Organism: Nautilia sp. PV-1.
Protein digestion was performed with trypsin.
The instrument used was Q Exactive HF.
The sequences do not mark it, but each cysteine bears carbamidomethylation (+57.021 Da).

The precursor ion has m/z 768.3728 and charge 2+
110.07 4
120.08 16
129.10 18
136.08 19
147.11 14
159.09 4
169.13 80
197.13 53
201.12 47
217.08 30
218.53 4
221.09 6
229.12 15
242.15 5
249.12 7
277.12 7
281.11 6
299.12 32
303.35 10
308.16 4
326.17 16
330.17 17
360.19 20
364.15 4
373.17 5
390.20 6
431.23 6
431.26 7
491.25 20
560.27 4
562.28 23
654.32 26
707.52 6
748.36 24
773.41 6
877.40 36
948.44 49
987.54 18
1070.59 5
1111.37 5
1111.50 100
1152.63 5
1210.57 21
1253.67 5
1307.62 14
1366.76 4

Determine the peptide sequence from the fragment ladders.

The neutral mass calculated from the precursor m/z 768.3728 and charge 2+ is 1534.731 Da.

y-ion ladder, read starting at the C-terminus, from H2O plus a proton (19.018):
y1 147.11: +128.09 = K
y3 390.20: +243.09 = a gap that may be D + Q, or E + N, or G + W (this step gives no order)
y4 491.25: +101.05 = T
y5 562.28: +71.03 = A
y6 748.36: +186.08 = W
y7 877.40: +129.04 = E
y8 948.44: +71.04 = A
y9 1111.50: +163.06 = Y
y10 1210.57: +99.07 = V
y11 1307.62: +97.05 = P
From the last y ion up to MH+: 228.12 = a gap that may be D + L/I, or E + V (this step gives no order)

b ladder as read from the N-terminus, with a proton (1.007) as the base:
b2 229.12: +228.11 = a gap that may be D + L/I, or E + V, or M + P (this step gives no order)
b3 326.17: +97.05 = P

Putting the steps together: (228.11 Da)PVYAEWAT(243.09 Da)K. This is not a full sequence.

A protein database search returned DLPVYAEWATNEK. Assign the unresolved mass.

228.11 Da is DL, whose residues add up to 228.111.
243.09 Da is NE, whose residues add up to 243.086.
Whole peptide: calculated 1534.730 Da, measured 1534.731.

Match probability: 0.99
Fragment assignments: y1+ 147.11, y3+ 390.20, y4+ 491.25, y5+ 562.28, y6+ 748.36, y7+ 877.40, y8+ 948.44, y9+ 1111.50, y10+ 1210.57, y11+ 1307.62, y11++ 654.32, b2+ 229.12, b3+ 326.17, y1-H2O+ 129.10, y3-NH3+ 373.17, b3-H2O+ 308.16, a2+ 201.12, int PV-CO 169.13, int PV 197.13, int PVY 360.19, int YAE 364.15, int PVYA 431.23, int PVYAE 560.27, Y immonium 136.08, W immonium 159.09